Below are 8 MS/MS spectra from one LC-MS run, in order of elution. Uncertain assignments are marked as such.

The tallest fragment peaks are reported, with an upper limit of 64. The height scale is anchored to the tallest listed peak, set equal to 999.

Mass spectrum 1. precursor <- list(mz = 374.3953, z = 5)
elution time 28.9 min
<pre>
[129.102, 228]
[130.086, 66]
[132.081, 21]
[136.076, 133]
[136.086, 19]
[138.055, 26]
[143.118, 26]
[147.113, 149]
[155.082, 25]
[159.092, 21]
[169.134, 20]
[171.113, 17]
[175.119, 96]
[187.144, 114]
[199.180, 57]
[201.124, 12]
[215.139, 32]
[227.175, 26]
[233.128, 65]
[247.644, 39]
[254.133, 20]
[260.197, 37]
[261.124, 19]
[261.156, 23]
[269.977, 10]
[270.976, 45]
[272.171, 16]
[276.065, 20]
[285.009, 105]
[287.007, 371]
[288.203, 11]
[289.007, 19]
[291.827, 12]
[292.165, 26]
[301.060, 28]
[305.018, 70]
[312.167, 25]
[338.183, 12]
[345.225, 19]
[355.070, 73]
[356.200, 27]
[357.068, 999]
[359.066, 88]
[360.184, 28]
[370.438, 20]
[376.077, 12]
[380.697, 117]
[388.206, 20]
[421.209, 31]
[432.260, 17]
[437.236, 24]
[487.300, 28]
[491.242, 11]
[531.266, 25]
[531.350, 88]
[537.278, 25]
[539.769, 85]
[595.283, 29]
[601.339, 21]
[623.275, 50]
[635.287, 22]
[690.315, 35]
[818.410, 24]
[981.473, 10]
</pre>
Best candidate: AM[Oxidation]DTLKIPYKYEHNK at M+1
How sure: 80%
Could also be: none
Matched peaks: y1-H2O (129.102), y1-NH3 (130.086), imm Y (136.076), y1 (147.113), b2-CH4SO (155.082), y2 (261.156), y8+++ (360.184), y7++ (491.242), y8-NH3++ (531.266), y8++ (539.769), y5 (690.315), y6 (818.410), y7 (981.473)

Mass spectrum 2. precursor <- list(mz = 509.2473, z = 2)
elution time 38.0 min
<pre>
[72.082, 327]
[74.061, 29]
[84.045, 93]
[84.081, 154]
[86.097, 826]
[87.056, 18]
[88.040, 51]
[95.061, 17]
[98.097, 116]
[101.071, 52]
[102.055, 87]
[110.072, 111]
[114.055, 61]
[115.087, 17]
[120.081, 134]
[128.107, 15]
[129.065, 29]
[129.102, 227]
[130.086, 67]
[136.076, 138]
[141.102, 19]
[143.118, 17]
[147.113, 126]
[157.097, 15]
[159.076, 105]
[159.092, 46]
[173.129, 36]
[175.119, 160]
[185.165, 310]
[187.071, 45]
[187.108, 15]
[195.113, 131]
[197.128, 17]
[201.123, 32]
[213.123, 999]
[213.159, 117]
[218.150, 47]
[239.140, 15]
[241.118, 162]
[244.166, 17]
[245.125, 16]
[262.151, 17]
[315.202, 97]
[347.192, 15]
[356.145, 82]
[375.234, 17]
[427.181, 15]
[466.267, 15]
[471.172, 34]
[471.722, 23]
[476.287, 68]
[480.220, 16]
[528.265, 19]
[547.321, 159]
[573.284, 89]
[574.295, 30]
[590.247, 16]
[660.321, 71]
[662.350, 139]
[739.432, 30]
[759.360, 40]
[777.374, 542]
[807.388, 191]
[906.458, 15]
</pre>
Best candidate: [Delta:H(2)C(2)]-DVDDATLSR
How sure: 75%
Could also be: none
Matched peaks: imm V (72.082), imm T (74.061), imm L/I (86.097), imm D (88.040), a1 (114.055), int DA-CO (159.076), int LS-CO (173.129), y1 (175.119), int DA (187.071), int LS (201.123), a2 (213.123), b2 (241.118), y2-NH3 (245.125), y2 (262.151), b3 (356.145), y3 (375.234), b4 (471.172), y4 (476.287), y5 (547.321), y6 (662.350), y7-H2O (759.360), y7 (777.374)

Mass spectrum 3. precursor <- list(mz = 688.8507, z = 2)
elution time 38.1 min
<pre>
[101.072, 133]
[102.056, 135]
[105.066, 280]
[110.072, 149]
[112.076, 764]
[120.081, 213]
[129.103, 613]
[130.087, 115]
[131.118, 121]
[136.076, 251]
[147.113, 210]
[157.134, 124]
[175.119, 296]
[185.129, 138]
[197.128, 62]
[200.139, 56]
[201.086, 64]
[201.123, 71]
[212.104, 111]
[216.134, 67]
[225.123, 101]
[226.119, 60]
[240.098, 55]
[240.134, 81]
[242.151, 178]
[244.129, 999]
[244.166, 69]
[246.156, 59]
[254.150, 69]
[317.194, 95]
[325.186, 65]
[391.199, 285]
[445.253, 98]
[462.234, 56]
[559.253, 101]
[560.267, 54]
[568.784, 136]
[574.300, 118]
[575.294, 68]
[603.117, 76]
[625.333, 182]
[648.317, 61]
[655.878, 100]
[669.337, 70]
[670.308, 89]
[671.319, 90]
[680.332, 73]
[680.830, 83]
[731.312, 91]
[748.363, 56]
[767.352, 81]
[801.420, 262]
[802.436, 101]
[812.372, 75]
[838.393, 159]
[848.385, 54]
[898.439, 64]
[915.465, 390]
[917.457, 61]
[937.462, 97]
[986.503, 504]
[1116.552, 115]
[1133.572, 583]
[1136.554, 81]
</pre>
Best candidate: [Formyl]-SKFANLNEQAAR
How sure: 60%
Could also be: SK[Formyl]FANLNEQAAR 25%
Matched peaks, taking the likeliest candidate: imm Q (101.072), imm E (102.056), imm F (120.081), y1 (175.119), a2 (216.134), b2-H2O (226.119), b2 (244.129), y2 (246.156), y3 (317.194), b3 (391.199), y4 (445.253), b4 (462.234), b5-NH3 (559.253), y5 (574.300), p-NH3++ (680.332), p-NH3++ isotope (680.830), y7 (801.420), y8-NH3 (898.439), y8 (915.465), y9 (986.503), y10-NH3 (1116.552), y10 (1133.572)

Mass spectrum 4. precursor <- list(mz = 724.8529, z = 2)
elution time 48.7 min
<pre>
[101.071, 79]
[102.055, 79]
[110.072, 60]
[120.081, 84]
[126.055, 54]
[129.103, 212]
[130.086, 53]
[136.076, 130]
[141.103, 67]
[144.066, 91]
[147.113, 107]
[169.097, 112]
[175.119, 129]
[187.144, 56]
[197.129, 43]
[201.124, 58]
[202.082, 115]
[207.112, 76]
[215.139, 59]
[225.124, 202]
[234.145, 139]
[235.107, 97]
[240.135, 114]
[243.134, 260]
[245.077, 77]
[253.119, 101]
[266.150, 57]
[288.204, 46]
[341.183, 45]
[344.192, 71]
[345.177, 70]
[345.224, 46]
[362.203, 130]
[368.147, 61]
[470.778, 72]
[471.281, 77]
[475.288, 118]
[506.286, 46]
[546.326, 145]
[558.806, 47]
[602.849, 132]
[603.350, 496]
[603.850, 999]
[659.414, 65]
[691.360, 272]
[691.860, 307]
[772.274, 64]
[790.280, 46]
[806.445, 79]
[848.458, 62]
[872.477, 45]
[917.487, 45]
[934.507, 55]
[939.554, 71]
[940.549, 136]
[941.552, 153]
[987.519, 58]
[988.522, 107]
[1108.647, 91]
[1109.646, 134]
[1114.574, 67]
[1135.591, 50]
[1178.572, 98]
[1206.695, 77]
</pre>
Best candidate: [Acetyl]-EVDEQM[Oxidation]LAIQSK
How sure: 75%
Could also be: none
Matched peaks: imm Q (101.071), imm E (102.055), y1-H2O (129.103), y1-NH3 (130.086), a1 (144.066), y1 (147.113), y2 (234.145), a2 (243.134), b2-H2O (253.119), y3-H2O (344.192), y3-NH3 (345.177), y3 (362.203), b3-H2O (368.147), y4 (475.288), y5 (546.326), y6 (659.414), y7 (806.445), y8 (934.507), y10-CH4SO (1114.574), y10 (1178.572)

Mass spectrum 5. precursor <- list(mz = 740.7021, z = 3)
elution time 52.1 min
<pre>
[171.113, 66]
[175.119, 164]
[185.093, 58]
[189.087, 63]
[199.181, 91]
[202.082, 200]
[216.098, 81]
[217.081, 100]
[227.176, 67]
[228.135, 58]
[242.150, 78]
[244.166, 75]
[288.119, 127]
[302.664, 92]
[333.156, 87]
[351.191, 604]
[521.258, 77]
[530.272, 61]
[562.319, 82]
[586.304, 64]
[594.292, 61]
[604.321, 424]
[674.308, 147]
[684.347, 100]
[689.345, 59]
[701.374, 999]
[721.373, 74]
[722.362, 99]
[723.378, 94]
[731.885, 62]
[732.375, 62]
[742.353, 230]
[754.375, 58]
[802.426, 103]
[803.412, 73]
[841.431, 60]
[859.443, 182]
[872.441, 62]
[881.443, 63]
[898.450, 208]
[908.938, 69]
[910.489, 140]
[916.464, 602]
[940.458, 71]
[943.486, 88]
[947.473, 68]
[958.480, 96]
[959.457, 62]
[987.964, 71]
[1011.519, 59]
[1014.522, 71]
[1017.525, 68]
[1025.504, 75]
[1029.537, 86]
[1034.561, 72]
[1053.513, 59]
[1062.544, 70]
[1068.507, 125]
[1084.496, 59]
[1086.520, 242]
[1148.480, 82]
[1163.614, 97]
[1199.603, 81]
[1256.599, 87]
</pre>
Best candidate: FGQAATM[Carbamidomethyl]EGIGAIGGTPPAFNR
How sure: 20%
Could also be: FGQAATME[Carbamidomethyl]GIGAIGGTPPAFNR 10%; [Carbamidomethyl]-FGQAATMEGIGAIGGTPPAFNR 5%
Matched peaks, taking the likeliest candidate: int GI (171.113), y1 (175.119), int GGT (216.098), int GIG (228.135), int IGA (242.150), y5++ (302.664), b3 (333.156), y6++ (351.191), y5 (604.321), y6-NH3 (684.347), y6 (701.374), y7 (802.426), y8-H2O (841.431), y8 (859.443), y9-H2O (898.450), y9 (916.464)

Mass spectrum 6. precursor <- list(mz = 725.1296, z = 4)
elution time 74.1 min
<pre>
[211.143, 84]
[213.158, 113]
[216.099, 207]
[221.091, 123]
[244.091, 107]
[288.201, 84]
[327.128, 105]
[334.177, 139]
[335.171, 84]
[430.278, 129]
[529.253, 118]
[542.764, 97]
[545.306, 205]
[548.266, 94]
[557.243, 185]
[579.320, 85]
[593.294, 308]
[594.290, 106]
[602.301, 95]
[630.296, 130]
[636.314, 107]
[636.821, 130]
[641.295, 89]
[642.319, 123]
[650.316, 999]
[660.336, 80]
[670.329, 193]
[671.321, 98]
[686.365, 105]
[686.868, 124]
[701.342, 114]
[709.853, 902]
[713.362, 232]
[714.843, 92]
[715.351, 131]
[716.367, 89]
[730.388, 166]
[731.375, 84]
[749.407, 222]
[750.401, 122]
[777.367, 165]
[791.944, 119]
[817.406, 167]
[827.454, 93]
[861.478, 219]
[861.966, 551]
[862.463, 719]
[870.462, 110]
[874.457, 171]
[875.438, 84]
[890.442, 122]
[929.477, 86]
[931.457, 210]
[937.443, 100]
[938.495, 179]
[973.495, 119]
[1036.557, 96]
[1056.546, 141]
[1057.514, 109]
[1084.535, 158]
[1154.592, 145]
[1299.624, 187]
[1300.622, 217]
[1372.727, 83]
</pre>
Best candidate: no peptide assigned

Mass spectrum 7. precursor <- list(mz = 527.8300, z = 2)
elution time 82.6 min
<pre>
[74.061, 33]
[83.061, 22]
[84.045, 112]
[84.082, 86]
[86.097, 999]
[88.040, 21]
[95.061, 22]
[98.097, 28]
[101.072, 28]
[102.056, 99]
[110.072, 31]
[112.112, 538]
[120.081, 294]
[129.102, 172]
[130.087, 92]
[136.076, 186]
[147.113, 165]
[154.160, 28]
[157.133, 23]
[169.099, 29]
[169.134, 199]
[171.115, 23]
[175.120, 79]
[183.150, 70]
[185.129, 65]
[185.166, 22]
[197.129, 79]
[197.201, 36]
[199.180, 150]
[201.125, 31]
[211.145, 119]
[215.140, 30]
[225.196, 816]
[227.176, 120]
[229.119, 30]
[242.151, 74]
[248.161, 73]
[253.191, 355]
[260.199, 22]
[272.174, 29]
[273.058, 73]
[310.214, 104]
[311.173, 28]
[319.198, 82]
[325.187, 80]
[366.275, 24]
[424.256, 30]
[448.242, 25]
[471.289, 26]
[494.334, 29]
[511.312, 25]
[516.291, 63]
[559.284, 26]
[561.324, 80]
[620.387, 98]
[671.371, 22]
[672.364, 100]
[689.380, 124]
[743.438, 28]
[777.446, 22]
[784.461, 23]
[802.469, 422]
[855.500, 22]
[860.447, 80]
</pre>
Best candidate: [Delta:H(2)C(2)]-LLLQLEATK
How sure: 65%
Could also be: none
Matched peaks: imm T (74.061), imm E-H2O (84.045), imm K-NH3 (84.082), imm L/I (86.097), imm Q (101.072), imm E (102.056), a1 (112.112), y1-H2O (129.102), y1-NH3 (130.087), y1 (147.113), int LL-CO (199.180), a2 (225.196), int LL (227.176), int LQ (242.151), y2 (248.161), b2 (253.191), y3 (319.198), b3 (366.275), y4 (448.242), b4 (494.334), y5 (561.324), y6-H2O (671.371), y6-NH3 (672.364), y6 (689.380), y7-H2O (784.461), y7 (802.469)

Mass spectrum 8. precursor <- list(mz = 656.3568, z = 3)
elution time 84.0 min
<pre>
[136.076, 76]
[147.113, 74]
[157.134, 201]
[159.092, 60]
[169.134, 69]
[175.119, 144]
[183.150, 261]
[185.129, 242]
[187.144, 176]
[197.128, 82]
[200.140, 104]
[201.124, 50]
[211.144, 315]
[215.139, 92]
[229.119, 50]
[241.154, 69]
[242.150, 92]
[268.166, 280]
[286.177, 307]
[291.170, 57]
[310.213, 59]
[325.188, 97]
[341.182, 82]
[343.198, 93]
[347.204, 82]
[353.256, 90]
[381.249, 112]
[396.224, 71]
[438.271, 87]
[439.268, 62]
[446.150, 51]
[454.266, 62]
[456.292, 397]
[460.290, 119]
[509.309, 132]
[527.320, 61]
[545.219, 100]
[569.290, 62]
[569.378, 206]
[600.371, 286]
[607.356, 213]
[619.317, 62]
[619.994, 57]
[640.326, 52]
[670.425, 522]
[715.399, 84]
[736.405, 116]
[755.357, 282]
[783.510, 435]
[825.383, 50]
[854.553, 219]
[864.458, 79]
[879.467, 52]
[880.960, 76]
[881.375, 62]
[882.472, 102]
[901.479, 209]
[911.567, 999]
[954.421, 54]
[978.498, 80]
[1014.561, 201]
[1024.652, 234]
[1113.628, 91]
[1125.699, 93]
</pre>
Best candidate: [Delta:H(2)C(2)]-IAVGSDADVVIWDPDKLK
How sure: 85%
Could also be: none
Modified residues: an acetaldehyde adduct on the N-terminus | Calculated monoisotopic mass: 1966.0411 Da | Protein's organism: Homo sapiens
Matched peaks: y1 (147.113), imm W (159.092), a2 (183.150), b2 (211.144), b3 (310.213), int PDK (341.182), b5 (454.266), b6 (569.290), y5 (600.371), b7 (640.326), y6 (715.399), b8 (755.357), y7 (901.479), y8 (1014.561), y9 (1113.628)

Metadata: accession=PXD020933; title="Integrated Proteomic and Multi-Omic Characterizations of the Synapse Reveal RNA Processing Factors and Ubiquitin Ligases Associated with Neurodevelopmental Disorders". Species listed for the study: Homo sapiens and Mus musculus. The study maps the composition of the excitatory synapse by proteomics of postsynaptic density (PSD) preparations from human iPSC-derived induced neurons and third-trimester fetal human cortex. It also maps the interactors of the neurodevelopmental disorder proteins CUL3 and DDX3X by immunoprecipitation from adult mouse cortex, with IgG as control. PSD fractionation (sucrose/Triton/deoxycholate) or antibody immunoprecipitation from cortex lysate; SDS-PAGE, gel slices trypsin-digested, peptides extracted, stage-tip desalting; nanoLC (EASY-nLC1200) on Q Exactive Plus Orbitrap. The sample: strain: hiPSC-derived induced neurons; material: induced neurons; time: 3 weeks; extract: postsynaptic density fraction. Proteolysis: trypsin. Precursors were fragmented using HCD.